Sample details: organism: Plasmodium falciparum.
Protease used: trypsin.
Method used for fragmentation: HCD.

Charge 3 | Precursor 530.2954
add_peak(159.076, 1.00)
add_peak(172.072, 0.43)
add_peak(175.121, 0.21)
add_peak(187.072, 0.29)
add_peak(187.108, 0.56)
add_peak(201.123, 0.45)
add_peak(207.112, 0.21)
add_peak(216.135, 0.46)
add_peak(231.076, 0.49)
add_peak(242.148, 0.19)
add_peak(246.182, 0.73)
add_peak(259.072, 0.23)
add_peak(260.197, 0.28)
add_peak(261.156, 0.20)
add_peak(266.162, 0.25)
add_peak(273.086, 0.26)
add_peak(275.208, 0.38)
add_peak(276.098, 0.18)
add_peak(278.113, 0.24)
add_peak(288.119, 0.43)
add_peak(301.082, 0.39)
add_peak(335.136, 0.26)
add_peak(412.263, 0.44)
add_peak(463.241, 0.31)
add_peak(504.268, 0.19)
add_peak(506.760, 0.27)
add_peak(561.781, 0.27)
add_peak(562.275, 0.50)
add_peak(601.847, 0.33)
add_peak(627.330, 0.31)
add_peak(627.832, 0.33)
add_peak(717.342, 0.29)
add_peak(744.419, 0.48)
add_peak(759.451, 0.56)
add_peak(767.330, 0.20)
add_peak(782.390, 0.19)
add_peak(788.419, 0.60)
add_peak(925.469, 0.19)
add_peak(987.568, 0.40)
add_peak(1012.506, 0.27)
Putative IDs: {"TGEVSKDISFLHKK": 0.99}
Mods: none
Elemental formula: C71H117N19O22
Theoretical neutral mass: 1587.8621 Da
Mass error: +1.5 ppm
Matched intensity: 30%
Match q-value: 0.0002
Annotation:
159.08	b(2)
275.21	y(2)
288.12	b(3)
412.26	y(3)
601.85	y(10)²⁺
717.34	b(7)
744.42	y(13)²⁺
759.45	y(6)
987.57	y(8)
Likely interfering peptide: NGYLQSHGNLEEVK, 3+, precursor 529.93. Ions: b(2) 172.07, y(2) 246.18, b(3) 335.14, y(4) 504.27, y(7) 788.42, y(8) 925.47, y(9) 1012.51